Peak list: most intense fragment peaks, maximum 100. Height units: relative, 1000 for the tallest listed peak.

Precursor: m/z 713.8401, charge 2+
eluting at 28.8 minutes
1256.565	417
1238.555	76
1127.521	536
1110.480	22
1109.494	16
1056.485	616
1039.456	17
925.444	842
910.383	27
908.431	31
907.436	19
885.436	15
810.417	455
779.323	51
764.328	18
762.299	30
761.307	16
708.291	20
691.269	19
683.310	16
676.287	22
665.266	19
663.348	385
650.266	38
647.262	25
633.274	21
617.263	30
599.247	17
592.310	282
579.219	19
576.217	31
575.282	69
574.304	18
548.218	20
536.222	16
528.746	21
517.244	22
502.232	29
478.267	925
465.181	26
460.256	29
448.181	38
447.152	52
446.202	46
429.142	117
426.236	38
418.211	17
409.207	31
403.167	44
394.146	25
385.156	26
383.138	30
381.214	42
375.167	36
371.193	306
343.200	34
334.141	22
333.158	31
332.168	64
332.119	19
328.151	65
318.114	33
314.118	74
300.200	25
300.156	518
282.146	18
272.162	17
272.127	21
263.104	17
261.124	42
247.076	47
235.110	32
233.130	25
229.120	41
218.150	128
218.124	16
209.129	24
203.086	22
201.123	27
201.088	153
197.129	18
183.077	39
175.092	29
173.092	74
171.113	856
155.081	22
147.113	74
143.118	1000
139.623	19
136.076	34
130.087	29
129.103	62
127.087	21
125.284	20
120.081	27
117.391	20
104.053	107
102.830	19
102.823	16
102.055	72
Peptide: AVEAMDFANPYAK
Conf.: near certain, 99%
Next best: nothing close
Error: +4.1 ppm | Backbone bonds with an ion: 11 of 12 | Source protein: F420-dependent methylenetetrahydromethanopterin dehydrogenase (mtd, Q6M099) | Position in protein: 182-194 | Taxon: Methanococcus maripaludis | Order taken from the database: A1-V2
Assignments: 102.055 (imm. E); 104.053 (imm. M); 120.081 (imm. F); 129.103 (y1-H2O); 130.087 (y1-NH3); 136.076 (imm. Y); 143.118 (a2); 147.113 (y1); 171.113 (b2); 173.092 (int EA-CO); 175.092 (int AM-CO); 183.077 (int EA-H2O); 201.088 (int EA); 201.123 (y2-NH3); 203.086 (int AM); 218.150 (y2); 229.120 (int VE); 233.130 (int PY-CO); 235.110 (int YA); 247.076 (int MD); 261.124 (int PY); 263.104 (int DF); 272.162 (a3); 282.146 (b3-H2O); 300.156 (b3); 318.114 (int AMD); 333.158 (int FAN); 334.141 (int DFA); 343.200 (a4); 371.193 (b4); 375.167 (int NPY); 381.214 (y3); 394.146 (int MDF); 446.202 (int ANPY); 447.152 (int EAMD); 448.181 (int DFAN); 460.256 (y4-H2O); 465.181 (int AMDF); 478.267 (y4); 502.232 (b5); 528.746 (y9²⁺); 575.282 (y5-NH3); 592.310 (y5); 599.247 (b6-H2O); 617.263 (b6); 663.348 (y6); 764.328 (b7); 810.417 (y7); 907.436 (y8-H2O); 925.444 (y8); 1039.456 (y9-NH3); 1056.485 (y9); 1127.521 (y10); 1238.555 (y11-H2O); 1256.565 (y11)

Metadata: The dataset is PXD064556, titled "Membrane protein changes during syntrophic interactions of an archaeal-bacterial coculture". The study's record names Nitratidesulfovibrio vulgaris str. Hildenborough and Methanococcus maripaludis S2. Sample conditions: treatment: monoculture; material: whole cells; medium: CCMA medium, anaerobic, 37 °C; time: stationary phase. Protein digestion was performed with trypsin. Mass spectrometer: Orbitrap Exploris 480. Fragmentation method: HCD.